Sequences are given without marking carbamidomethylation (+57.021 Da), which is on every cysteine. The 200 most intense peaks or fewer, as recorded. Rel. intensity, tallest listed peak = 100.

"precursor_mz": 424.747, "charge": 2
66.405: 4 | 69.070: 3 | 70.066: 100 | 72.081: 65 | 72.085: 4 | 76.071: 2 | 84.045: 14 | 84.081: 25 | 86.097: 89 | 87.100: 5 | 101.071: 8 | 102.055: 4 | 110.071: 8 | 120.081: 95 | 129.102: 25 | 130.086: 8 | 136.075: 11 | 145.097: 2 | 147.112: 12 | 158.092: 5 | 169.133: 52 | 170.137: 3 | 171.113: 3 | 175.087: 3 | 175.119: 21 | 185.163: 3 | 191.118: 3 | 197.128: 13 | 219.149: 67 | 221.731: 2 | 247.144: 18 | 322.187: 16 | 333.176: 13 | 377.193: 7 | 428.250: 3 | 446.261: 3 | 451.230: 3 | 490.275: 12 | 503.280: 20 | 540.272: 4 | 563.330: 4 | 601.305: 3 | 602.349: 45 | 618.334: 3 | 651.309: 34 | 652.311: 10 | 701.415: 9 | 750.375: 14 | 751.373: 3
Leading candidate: FVVGLGEK
Assignment confidence: very high
Mods: none
Intensity explained: 59%
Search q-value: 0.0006
Protein match: 26S protease regulatory subunit 7, putative (PBANKA_1410000, A0A509AR31)
Taxon: Plasmodium berghei
Interpreted peaks: Imm-V (72.081); Imm-E-H2O (84.045); Imm-K-NH3 (84.081); Imm-L/I (86.097); Imm-L/I isotope (87.100); Imm-E (102.055); Imm-F (120.081); y1-H2O+ (129.102); y1-NH3+ (130.086); y1+ (147.112); GL internal (171.113); a2+ (219.149); b2+ (247.144); y3+ (333.176); y4-H2O+ (428.250); y4+ (446.261); y5+ (503.280); y6+ (602.349); y7+ (701.415)

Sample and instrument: Proteins were digested with trypsin. Mass spectrometer: Q Exactive Plus.